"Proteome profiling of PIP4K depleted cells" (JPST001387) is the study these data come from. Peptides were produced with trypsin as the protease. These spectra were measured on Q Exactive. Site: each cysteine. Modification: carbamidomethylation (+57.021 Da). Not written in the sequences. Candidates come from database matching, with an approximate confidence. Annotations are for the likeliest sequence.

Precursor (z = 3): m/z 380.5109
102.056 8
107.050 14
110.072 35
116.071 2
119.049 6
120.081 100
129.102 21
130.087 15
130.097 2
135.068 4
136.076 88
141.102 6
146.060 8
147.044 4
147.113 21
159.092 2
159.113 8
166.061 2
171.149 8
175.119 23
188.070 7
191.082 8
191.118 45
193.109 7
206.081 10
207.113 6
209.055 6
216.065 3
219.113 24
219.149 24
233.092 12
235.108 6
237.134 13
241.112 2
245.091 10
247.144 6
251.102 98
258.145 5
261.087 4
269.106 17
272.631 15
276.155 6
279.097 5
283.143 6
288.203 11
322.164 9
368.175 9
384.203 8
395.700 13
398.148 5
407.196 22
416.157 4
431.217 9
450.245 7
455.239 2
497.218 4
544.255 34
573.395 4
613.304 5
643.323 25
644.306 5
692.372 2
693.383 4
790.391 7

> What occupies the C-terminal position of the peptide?
Lysine, symbol K.

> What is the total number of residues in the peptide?
It has 9 residues.

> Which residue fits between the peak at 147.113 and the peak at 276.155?
The gap is 129.042, which matches glutamate (E), residue mass 129.043.

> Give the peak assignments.
mz,ion
147.113,y1
276.155,y2
407.196,y3
544.255,y4
272.631,y4^2+
643.323,y5
322.164,y5^2+
790.391,y6
395.700,y6^2+
431.217,y7^2+
279.097,b2
129.102,y1-H2O
130.087,y1-NH3
258.145,y2-H2O
261.087,b2-H2O
251.102,a2
191.118,int(AF-CO)
207.113,int(YA-CO)
219.113,int(AF)
219.149,int(FV-CO)
235.108,int(YA)
237.134,int(VH)
241.112,int(HM-CO)
247.144,int(FV)
269.106,int(HM)
368.175,int(VHM)
384.203,int(FVH)
398.148,int(HME)
455.239,int(AFVH)
497.218,int(VHME)
102.056,immonium E
110.072,immonium H
120.081,immonium F
136.076,immonium Y

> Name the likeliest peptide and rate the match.
DYAFVHMEK 99%

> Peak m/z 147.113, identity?
Peak m/z 147.113 -> y1: the last residue (K), charge 1+.

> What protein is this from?
RNA-binding protein 14 (RBM14, Q96PK6), residues 113 to 121.

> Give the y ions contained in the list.
y1, y2, y3, y4, y5, y6 and y7.

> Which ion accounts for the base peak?
m/z: 120.081 | Ion: immonium F | Description: the immonium ion of phenylalanine